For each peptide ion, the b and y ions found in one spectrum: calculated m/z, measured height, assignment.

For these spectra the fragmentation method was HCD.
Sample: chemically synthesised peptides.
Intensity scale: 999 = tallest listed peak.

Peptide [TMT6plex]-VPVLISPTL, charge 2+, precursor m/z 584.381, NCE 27
132.10 10 y1+
233.15 120 y2+
329.24 170 b1+
330.20 889 y3+
417.23 300 y4+
525.36 100 b3+
638.44 370 b4+
751.53 569 b5+
838.56 999 b6+
1036.66 10 b8+

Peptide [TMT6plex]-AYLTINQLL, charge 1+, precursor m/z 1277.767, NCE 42
301.21 999 b1+
464.27 989 b2+
577.35 490 b3+
678.40 260 b4+
791.49 30 b5+
905.53 30 b6+

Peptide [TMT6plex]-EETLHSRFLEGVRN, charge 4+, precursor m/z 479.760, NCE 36
133.06 50 y1+
289.16 40 y2+
359.21 210 b1+
361.53 140 b7+++
388.23 30 y3+
405.55 380 y10+++
410.55 30 b8+++
420.23 50 b5++
443.25 20 y11+++
445.25 270 y4+
448.25 40 b9+++
463.74 30 b6++
476.93 20 y12+++
488.26 619 b2+
491.26 50 b10+++
495.78 60 y8++
510.27 30 b11+++
539.29 739 y9++
541.79 160 b7++
543.29 20 b12+++
574.29 160 y5+
589.30 999 b3+
607.82 959 y10++
615.33 50 b8++
664.37 90 y11++
671.87 20 b9++
687.38 30 y6+
702.39 290 b4+
714.89 30 y12++
736.39 30 b10++
764.90 50 b11++
779.41 20 y13++
834.45 40 y7+
926.48 10 b6+

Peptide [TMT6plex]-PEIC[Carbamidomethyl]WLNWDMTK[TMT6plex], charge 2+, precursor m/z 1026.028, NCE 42
327.22 50 b1+
376.28 360 y1+
456.27 999 b2+
477.32 250 y2+
569.35 400 b3+
608.36 480 y3+
723.39 140 y4+
729.38 519 b4+
909.47 90 y5+
915.46 200 b5+
1023.51 90 y6+
1028.54 120 b6+
1136.60 40 y7+
1142.59 120 b7+
1322.68 30 y8+